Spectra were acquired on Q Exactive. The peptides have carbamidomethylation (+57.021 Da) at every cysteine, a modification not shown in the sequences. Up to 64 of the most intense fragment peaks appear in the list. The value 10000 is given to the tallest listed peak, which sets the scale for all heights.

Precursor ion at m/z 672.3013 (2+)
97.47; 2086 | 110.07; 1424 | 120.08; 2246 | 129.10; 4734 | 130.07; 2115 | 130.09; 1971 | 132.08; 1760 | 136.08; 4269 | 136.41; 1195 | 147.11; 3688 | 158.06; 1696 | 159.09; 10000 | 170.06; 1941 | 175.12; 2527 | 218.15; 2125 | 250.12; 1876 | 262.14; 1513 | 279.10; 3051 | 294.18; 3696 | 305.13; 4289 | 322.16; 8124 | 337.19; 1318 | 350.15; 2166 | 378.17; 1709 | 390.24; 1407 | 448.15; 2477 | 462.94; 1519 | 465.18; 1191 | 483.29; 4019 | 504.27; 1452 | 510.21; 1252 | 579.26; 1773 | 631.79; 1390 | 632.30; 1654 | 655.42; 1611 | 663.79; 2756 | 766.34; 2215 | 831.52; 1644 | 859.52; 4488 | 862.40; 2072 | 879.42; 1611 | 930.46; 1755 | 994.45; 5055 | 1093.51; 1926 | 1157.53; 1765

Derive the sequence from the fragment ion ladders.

The precursor at m/z 672.3013 with charge 2+ has a neutral mass of 1342.588 Da.

Reading the y ions from the C-terminus, with water plus a proton (19.018) as the start:
y1 147.11: +128.09 = K
y2 262.14: +115.03 = D
y3 390.24: +128.10 = K
y4 504.27: +114.03 = N
y6 766.34: +262.07 = possibly D + M(+15.99), or M + M
y7 879.42: +113.08 = L/I
y8 994.45: +115.03 = D
y9 1157.53: +163.08 = Y
Delta mass, final y ion to intact peptide (MH+): 186.07 = W

b series | from N-terminus | start H+ (1.007):
b2 350.15: +349.14 = possibly W + Y
b3 465.18: +115.03 = D

From these steps alone: WYDL<gap 262.07>NKDK. L is written for L/I.

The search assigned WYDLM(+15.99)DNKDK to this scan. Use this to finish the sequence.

262.07 Da is M(+15.99)D, whose residues add up to 262.062.
Peptide mass: 1342.586 Da (calculated).

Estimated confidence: 0.99
Assigned peaks: {"y1": 147.11, "y2": 262.14, "y3": 390.24, "y4": 504.27, "y6": 766.34, "y7": 879.42, "y8": 994.45, "y9": 1157.53, "y9 2+": 579.26, "b2": 350.15, "b3": 465.18, "y1-H2O": 129.10, "y1-NH3": 130.09, "y7-NH3": 862.40, "y8-CH4SO": 930.46, "y9-CH4SO": 1093.51, "a2": 322.16, "precursor-NH3 2+": 663.79, "internal YD": 279.10, "immonium Y": 136.08, "immonium W": 159.09}